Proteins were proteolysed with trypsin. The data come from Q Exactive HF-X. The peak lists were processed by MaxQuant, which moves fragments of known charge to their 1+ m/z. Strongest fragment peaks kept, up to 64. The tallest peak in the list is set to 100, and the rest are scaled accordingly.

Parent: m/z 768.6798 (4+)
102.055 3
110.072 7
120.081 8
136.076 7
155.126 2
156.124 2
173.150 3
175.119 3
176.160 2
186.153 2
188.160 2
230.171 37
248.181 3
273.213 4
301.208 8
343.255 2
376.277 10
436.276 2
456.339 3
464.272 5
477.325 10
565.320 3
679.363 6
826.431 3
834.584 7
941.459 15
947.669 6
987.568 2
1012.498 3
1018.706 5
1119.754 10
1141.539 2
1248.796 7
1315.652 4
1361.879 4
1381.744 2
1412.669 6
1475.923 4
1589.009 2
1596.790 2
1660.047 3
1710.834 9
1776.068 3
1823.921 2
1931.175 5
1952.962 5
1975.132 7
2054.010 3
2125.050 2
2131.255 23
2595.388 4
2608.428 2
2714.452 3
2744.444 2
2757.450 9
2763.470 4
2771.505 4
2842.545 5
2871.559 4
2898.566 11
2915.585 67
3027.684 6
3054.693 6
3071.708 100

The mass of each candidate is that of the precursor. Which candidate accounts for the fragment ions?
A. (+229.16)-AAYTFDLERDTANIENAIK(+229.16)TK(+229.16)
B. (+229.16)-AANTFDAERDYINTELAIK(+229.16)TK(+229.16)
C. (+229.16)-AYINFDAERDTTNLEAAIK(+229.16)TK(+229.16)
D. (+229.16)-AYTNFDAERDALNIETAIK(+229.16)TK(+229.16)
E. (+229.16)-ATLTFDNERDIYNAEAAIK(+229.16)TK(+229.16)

Candidate D. The counts of b and y ions that match are 10 for A, 15 for B, 12 for C, 31 for D and 10 for E.

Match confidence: high
What each peak is: imm E = 102.055 | imm F = 120.081 | imm Y = 136.076 | tag ion = 230.171 | a(1) = 273.213 | b(1) = 301.208 | y(1) = 376.277 | a(2) = 436.276 | b(2) = 464.272 | y(2) = 477.325 | b(3) = 565.320 | b(4) = 679.363 | b(5) = 826.431 | y(3) = 834.584 | b(6) = 941.459 | y(4) = 947.669 | b(7) = 1012.498 | y(5) = 1018.706 | y(6) = 1119.754 | b(8) = 1141.539 | y(7) = 1248.796 | y(8) = 1361.879 | b(10) = 1412.669 | y(9) = 1475.923 | y(10) = 1589.009 | b(12) = 1596.790 | y(11) = 1660.047 | b(13) = 1710.834 | b(14) = 1823.921 | y(13) = 1931.175 | b(15) = 1952.962 | b(16) = 2054.010 | b(17) = 2125.050 | y(15) = 2131.255 | b(19) = 2595.388 | y(19) = 2608.428 | y(20) = 2771.505 | precursor = 3071.708